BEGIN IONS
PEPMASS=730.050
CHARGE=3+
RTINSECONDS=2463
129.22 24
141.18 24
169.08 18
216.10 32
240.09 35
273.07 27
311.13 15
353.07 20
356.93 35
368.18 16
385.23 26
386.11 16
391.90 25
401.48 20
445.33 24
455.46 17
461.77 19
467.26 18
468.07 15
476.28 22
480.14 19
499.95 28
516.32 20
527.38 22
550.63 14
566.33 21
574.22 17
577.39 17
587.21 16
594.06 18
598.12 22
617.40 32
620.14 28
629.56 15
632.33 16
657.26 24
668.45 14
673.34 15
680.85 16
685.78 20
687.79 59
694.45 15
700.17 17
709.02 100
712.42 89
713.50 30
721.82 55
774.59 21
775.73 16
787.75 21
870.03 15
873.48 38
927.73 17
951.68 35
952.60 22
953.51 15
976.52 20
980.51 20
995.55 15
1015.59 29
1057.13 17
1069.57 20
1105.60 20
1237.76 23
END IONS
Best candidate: not identified
Observed mass: 2187.128 Da

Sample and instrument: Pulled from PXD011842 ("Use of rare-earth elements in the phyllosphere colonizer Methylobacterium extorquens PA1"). The material is from Methylorubrum extorquens PA1. Sample conditions: strain: PA1; material: bacterial cells. Digestion enzyme: trypsin. These are HCD spectra acquired on Orbitrap Fusion. Fragment m/z values are accurate only to about 0.5.